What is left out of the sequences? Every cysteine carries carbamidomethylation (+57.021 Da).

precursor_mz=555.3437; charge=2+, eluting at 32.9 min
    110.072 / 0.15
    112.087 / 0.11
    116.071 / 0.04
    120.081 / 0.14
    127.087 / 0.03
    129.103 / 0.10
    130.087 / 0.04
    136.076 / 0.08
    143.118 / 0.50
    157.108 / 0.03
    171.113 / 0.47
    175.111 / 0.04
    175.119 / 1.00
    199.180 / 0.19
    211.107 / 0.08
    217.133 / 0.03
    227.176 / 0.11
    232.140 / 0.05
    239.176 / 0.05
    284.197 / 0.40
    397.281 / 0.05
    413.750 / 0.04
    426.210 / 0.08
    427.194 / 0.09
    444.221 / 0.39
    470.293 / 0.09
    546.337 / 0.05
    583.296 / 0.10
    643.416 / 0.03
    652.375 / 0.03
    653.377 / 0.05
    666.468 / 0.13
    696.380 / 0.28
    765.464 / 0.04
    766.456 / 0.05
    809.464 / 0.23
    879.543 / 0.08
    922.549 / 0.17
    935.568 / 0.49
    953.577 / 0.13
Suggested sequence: AVLLLRPGDR, probability 0.99
Modified residues: none; Theoretical neutral mass: 1108.6717 Da; Intensity explained: 80%; Bonds covered: 5 of 9; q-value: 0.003; Peptide ends: one end was not made by the enzyme; Stretches of unproven order: A1-V2, L5-R6, P7-D9
Fragment annotation:
112.087	immonium R-17
143.118	a2
157.108	y1-18
171.113	b2
175.119	y1
199.180	internal LL-28
227.176	internal LL
284.197	b3
397.281	b4
413.750	y7^2+
426.210	y4-18
427.194	y4-17
444.221	y4
470.293	y8^2+
546.337	p-18^2+
583.296	y5-17
666.468	b6
696.380	y6-17
809.464	y7-17
922.549	y8-17
935.568	b9

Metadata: The biological source of the sample is Homo sapiens. Sample conditions: material: brain microvessels; extract: tryptic peptides (FASP). enzyme=trypsin. Spectra from Q Exactive HF, fragmentation method HCD.